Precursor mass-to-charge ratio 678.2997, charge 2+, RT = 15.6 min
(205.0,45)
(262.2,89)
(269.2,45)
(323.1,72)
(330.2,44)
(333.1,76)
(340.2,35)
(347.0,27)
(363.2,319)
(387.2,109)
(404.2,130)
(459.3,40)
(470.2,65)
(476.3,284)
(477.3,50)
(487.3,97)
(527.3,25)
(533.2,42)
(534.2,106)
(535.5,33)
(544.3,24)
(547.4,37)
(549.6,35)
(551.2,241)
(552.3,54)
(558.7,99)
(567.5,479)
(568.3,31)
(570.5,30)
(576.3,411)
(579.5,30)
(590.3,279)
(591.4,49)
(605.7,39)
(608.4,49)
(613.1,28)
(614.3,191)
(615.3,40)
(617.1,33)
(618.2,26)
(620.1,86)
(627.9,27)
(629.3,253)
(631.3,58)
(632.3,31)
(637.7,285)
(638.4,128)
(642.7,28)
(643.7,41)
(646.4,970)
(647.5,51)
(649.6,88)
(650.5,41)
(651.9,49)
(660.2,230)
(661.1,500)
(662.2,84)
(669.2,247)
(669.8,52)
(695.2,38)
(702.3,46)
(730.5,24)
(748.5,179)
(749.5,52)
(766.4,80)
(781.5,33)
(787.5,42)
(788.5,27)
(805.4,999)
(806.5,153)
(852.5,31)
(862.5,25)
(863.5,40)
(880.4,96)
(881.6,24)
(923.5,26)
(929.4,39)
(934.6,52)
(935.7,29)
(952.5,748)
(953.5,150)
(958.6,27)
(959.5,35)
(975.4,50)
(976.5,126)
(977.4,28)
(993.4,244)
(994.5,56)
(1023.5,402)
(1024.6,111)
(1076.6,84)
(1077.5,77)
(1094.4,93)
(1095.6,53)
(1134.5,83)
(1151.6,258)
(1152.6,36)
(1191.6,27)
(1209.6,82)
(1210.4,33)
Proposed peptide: GM[Oxidation]QAM[Oxidation]GSANLTDK
Confidence in the match: near certain, 99%
Chemical formula: C52H90N16O22S2
Calculated monoisotopic mass: 1354.5857 Da
Precursor error: -0.6 ppm
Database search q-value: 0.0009
Observed mass: 1354.585 Da
Ion assignments: y2 (262.2) | y3 (363.2) | y4 (476.3) | y5 (590.3) | y7 (748.5) | y8 (805.4) | y9 (952.5) | y10 (1023.5) | y11 (1151.6) | y11²⁺ (576.3) | b2 (205.0) | b3 (333.1) | b4 (404.2) | b5 (551.2) | b7 (695.2) | b8 (766.4) | b9 (880.4) | b10 (993.4) | b11 (1094.4) | b12 (1209.6) | y4-NH3 (459.3) | y11-NH3 (1134.5) | y11-H2O²⁺ (567.5) | b4-NH3 (387.2) | b5-H2O (533.2) | b5-NH3 (534.2) | b10-H2O (975.4) | b10-NH3 (976.5) | b12-H2O (1191.6) | precursor-H2O²⁺ (669.2) | y4+i (477.3) | b5+i (552.3) | y5+i (591.4) | y7+i (749.5) | y8+i (806.5) | b9+i (881.6) | y9+i (953.5) | b10-NH3+i (977.4) | b10+i (994.5) | y10+i (1024.6) | y11+i (1152.6)

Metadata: Metaproteogenomics of a high-CO2 cold-water geyser groundwater community enriched in Gracilibacteria, sampled over a 12-day time series. Groundwater was sequentially filtered onto 0.2-µm and 0.1-µm filters; metaproteomes were measured for a time series of 0.2-µm filters, pooled size fractions and a bulk 0.1-µm filter to infer Gracilibacteria lifestyle from expressed proteins. Sample details: organism: groundwater microbial community; material: filtered groundwater biomass; setting: high-CO2 cold-water geyser groundwater; extract: SDS protein extract, in-gel tryptic digest. The proteins had been digested by trypsin. Fragmentation: CID; instrument: LTQ Orbitrap Elite. Fragments were measured at unit resolution, so match them within 0.5 m/z.